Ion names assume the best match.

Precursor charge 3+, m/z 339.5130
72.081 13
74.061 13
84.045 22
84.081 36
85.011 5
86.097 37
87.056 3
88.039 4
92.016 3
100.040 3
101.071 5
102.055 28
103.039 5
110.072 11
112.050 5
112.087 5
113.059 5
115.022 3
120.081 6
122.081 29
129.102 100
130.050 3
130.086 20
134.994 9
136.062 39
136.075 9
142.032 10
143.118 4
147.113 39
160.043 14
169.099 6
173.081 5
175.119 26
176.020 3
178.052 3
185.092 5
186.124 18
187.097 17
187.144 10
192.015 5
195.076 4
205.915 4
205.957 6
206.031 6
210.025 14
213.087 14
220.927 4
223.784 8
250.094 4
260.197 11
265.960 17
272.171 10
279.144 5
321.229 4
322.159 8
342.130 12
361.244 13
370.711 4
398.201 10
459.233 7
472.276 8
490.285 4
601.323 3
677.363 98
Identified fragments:
74.061: y(1)(2+)
84.045: immonium E-18
84.081: immonium K-17
86.097: immonium L/I
88.039: immonium D
102.055: immonium E
129.102: y(1)-18
130.086: y(1)-17
147.113: y(1)
169.099: b(2)-17
186.124: b(2)
260.197: y(2)
342.130: int(PDE)
361.244: y(3)
398.201: b(4)
472.276: y(4)-18
490.285: y(4)
601.323: y(5)-18
First choice: GKPDEETLK
Confidence: very high, 99%
Calculated mass: 1015.5186 Da
Matched intensity: 44%
Bond coverage: 6 of 8
Species: Saccharomyces cerevisiae
Measured neutral mass: 1015.517 Da

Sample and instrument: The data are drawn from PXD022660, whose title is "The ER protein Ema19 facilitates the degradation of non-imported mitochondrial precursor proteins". The study's record names Chlamydomonas reinhardtii and Saccharomyces cerevisiae. Sample details: material: cell lysate; medium: full medium with 2% glucose; extract: GFP-Trap co-immunoprecipitation, on-bead tryptic digest. Protease: trypsin. The experiment used Q Exactive HF as its mass spectrometer. Multiply charged fragments may be listed at their singly charged m/z, since the data were charge-deconvoluted.